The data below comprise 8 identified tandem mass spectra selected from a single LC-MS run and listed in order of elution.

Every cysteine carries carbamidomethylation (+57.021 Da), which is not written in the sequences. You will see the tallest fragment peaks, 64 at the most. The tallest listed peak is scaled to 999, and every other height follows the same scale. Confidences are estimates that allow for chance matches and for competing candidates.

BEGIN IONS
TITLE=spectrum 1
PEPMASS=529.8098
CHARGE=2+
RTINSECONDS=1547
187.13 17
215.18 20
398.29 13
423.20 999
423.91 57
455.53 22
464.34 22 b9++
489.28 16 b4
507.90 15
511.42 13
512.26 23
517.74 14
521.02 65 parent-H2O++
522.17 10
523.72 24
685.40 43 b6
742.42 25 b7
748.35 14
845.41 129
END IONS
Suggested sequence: RQGFPVGKGL
Match confidence: probable
Next best: nothing close
Molecular formula: C48H79N15O12
Mass error: +1.7 ppm

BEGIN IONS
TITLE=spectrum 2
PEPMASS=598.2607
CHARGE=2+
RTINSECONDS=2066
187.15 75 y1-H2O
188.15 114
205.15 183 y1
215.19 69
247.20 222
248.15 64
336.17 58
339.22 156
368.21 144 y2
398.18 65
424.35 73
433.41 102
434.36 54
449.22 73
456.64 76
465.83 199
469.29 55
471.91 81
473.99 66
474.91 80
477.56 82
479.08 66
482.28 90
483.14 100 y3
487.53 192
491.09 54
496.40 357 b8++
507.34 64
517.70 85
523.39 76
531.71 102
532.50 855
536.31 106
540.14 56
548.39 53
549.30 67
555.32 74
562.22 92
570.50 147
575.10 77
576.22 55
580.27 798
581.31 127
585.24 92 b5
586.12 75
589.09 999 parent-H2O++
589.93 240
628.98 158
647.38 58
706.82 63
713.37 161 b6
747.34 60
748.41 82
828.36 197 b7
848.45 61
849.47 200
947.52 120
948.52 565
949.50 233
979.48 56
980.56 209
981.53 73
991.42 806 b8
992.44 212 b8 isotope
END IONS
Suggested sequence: DGRQQQDYW
Match confidence: secure
Next best: nothing close
Molecular formula: C51H70N16O18
Mass error: +1.2 ppm
Source protein: Aminopeptidase N (ANPEP, P15144)
Species: Homo sapiens

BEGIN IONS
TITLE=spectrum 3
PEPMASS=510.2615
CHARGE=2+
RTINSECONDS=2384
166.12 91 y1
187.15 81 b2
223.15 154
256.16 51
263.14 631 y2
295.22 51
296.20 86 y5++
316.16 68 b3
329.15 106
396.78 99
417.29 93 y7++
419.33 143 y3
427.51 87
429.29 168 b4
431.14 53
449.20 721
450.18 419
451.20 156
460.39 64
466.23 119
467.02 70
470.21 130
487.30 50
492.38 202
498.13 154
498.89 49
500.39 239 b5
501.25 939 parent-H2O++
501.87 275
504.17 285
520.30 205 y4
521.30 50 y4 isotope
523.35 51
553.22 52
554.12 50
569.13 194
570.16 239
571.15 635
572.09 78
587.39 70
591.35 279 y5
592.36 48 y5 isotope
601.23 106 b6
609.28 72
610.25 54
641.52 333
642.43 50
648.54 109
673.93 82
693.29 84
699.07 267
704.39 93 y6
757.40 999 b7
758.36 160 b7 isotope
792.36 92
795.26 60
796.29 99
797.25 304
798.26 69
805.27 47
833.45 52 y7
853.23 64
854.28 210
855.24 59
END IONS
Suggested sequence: GEEIATRPF
Match confidence: secure
Next best: nothing close
Molecular formula: C45H70N12O15
Mass error: +0.1 ppm
Source protein: Alcohol dehydrogenase class-3 (ADH5, P11766)
Species: Homo sapiens

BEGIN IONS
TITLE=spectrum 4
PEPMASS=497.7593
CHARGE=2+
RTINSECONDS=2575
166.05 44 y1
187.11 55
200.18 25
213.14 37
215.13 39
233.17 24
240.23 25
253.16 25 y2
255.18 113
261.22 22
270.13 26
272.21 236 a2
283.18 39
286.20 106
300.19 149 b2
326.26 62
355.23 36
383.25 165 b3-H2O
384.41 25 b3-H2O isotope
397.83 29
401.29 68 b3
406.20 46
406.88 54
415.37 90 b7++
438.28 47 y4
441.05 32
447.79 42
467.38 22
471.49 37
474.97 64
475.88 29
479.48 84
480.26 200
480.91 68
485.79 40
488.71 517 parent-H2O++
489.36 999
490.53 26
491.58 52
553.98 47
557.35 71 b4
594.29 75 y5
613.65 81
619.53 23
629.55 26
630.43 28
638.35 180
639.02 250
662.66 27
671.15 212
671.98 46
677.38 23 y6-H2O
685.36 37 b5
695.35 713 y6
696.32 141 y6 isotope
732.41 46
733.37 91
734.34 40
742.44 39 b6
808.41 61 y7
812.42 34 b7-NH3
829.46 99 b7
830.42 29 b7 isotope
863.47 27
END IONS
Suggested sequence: WLTRQGSF
Match confidence: secure
Next best: nothing close
Molecular formula: C46H67N13O12
Mass error: +0.8 ppm

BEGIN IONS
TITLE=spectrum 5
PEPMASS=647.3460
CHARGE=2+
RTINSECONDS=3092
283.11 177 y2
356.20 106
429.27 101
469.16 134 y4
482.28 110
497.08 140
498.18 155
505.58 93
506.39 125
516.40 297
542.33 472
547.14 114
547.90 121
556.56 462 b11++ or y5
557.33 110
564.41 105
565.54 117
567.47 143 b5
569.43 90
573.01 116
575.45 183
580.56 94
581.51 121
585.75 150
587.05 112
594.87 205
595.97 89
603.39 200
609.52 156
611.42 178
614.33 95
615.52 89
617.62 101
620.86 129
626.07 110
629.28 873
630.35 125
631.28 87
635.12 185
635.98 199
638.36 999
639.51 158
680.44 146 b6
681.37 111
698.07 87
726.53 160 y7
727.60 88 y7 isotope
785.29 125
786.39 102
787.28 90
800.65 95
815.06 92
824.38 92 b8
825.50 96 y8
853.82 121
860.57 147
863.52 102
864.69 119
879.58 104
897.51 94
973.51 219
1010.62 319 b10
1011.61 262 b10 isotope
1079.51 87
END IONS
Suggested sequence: VDRPVIGSSVTY selected as M+1
Match confidence: secure
Next best: nothing close
Molecular formula: C57H93N15O19
Source protein: Beta-galactosidase (GLB1, P16278)
Species: Homo sapiens

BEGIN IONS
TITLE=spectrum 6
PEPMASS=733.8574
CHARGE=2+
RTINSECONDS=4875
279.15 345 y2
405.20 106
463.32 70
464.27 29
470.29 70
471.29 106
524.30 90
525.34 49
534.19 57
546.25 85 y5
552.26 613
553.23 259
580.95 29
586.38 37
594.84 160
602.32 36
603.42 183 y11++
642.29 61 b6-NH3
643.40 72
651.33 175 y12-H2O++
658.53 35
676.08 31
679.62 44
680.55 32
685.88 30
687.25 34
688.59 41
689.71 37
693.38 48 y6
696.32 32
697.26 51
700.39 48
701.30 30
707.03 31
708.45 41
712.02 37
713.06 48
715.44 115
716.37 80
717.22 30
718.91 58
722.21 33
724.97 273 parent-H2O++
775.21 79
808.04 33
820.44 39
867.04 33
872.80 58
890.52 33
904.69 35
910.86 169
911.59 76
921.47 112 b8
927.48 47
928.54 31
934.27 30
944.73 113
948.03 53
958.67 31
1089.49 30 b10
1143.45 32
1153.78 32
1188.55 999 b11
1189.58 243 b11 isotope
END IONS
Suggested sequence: FNPGSRDFPAVPY
Match confidence: secure
Next best: nothing close
Molecular formula: C69H95N17O19
Mass error: +0.8 ppm

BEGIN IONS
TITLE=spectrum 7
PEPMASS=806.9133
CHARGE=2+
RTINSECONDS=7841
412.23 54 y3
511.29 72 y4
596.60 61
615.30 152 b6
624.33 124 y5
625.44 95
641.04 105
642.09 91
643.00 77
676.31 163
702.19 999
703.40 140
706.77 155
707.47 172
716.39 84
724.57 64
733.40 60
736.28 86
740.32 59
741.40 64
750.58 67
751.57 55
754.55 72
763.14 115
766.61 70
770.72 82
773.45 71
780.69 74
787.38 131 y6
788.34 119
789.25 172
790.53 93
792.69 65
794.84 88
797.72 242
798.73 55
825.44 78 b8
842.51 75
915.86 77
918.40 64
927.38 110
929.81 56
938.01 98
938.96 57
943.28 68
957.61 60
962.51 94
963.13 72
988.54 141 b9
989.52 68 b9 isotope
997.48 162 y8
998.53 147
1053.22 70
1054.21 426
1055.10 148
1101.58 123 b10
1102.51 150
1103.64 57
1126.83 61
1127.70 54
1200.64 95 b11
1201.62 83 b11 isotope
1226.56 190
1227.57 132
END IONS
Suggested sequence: AVVSEEPIYIVTEY selected as M+1
Match confidence: probable
Next best: nothing close
Molecular formula: C75H114N14O25

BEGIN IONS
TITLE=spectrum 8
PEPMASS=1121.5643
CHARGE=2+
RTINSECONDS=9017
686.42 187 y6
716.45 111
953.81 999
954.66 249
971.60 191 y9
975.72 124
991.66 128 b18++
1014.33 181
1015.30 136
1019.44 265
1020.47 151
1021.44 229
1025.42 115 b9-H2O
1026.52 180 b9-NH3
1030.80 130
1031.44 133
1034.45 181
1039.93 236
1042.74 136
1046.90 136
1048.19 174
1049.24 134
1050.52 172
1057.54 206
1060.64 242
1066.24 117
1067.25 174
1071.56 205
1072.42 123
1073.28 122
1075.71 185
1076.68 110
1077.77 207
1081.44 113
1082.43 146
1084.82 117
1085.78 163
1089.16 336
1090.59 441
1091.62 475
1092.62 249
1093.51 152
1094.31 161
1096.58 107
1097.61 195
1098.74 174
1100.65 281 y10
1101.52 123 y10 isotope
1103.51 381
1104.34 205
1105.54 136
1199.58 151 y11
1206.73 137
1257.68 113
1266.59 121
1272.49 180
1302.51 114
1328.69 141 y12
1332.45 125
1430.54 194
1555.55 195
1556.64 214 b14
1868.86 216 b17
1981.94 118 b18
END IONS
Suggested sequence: TVDLNNQEEVEDAVKAILNQ
Match confidence: probable
Next best: nothing close
Molecular formula: C94H156N26O37
Mass error: +0.7 ppm
Source protein: Alpha-1,6-mannosylglycoprotein 6-beta-N-acetylglucosaminyltransferase A (MGAT5, Q09328)
Species: Homo sapiens

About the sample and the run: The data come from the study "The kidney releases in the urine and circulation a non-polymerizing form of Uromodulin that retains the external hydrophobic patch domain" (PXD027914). Biological source: Homo sapiens. Immunoprecipitation with anti-THP+EHP antibody; urea denaturation, TCEP reduction, chloroacetamide alkylation, PNGase F deglycosylation, trypsin/LysC or chymotrypsin digestion, C18 cleanup; Orbitrap Fusion Lumos (CID or EThcD) or Exploris 480 with FAIMS. Conditions of this sample: method: Orbitrap Fusion Lumos, chymotrypsin digest, CID. Cleavage enzyme: chymotrypsin. Fragmentation technique: CID. Low-resolution MS/MS; allow 0.5 m/z on fragment masses.